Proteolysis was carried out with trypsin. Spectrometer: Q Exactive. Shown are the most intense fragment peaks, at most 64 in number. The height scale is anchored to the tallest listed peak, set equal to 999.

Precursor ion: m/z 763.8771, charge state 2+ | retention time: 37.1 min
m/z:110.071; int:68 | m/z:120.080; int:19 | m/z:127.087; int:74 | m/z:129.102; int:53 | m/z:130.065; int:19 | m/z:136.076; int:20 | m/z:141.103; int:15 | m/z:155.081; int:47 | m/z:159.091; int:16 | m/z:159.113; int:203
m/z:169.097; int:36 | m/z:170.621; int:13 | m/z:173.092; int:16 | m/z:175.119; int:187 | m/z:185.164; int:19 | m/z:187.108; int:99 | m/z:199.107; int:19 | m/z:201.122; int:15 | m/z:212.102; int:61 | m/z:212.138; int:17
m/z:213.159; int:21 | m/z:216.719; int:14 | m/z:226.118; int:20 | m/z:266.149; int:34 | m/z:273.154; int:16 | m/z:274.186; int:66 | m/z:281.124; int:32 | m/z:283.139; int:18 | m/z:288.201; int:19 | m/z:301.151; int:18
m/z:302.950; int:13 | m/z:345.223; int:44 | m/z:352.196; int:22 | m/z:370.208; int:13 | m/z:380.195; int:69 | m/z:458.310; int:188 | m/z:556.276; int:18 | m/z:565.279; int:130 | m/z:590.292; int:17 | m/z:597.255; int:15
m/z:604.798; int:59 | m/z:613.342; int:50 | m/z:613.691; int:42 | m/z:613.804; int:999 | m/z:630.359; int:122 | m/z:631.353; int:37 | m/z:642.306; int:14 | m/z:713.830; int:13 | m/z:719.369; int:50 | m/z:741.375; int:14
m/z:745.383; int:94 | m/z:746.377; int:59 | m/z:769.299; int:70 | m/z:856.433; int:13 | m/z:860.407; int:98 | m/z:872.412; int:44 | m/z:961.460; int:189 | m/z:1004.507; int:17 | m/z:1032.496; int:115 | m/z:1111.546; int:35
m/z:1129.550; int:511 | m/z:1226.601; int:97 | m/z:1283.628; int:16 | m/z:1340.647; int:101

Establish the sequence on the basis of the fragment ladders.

Precursor (2+) at m/z 763.8771: neutral mass 1525.740 Da.

y series, reading in from the C-terminus, initial value water plus a proton (19.018):
y1 175.119: +156.101 = R
y2 288.201: +113.082 = L/I
y3 345.223: +57.022 = G
y4 458.310: +113.087 = L/I
y6 630.359: +172.049 = possibly D + G (order not shown)
y7 745.383: +115.024 = D
y8 860.407: +115.024 = D
y9 961.460: +101.053 = T
y10 1032.496: +71.036 = A
y11 1129.550: +97.054 = P
y12 1226.601: +97.051 = P
y13 1283.628: +57.027 = G
y14 1340.647: +57.019 = G
Subtract the last y ion from the whole peptide (MH+): 186.10 = possibly S + V (order not shown)

Starting from a proton (1.007), the b series reads from the N-terminus:
b2 187.108: +186.101 = possibly S + V (order not shown)
b? 301.151: +114.043 = perhaps N, or G + G

The steps fix <gap 186.101>GGPPATDD<gap 172.049>LGLR, where a mass stands for residues that they leave open. Mass does not tell L from I, so L stands for either.

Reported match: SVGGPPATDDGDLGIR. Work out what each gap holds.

186.101 Da is SV, whose residues add up to 186.100.
172.049 Da is GD, whose residues add up to 172.048.
Its calculated mass is 1525.737 Da, and the precursor gives 1525.740.

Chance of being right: 99%
Assigned peaks:
ion	m/z
y12++	613.80
y11	1129.55
a2	159.11
y9	961.46
y4	458.31
y1	175.12
y11++	565.28
y6	630.36
y10	1032.50
y14	1340.65
b2	187.11
y8	860.41
y12	1226.60
y7	745.38
GP-CO internal	127.09
b5-H2O	380.20
GGP internal	212.10
y12-H2O++	604.80
GP internal	155.08
y3	345.22
b2-H2O	169.10
y11-H2O	1111.55
PPA internal	266.15
b3-H2O	226.12
y2	288.20
b4	301.15
b4-H2O	283.14
y11-H2O++	556.28
y13	1283.63
a4	273.15
AT internal	173.09
PPATDD internal	597.26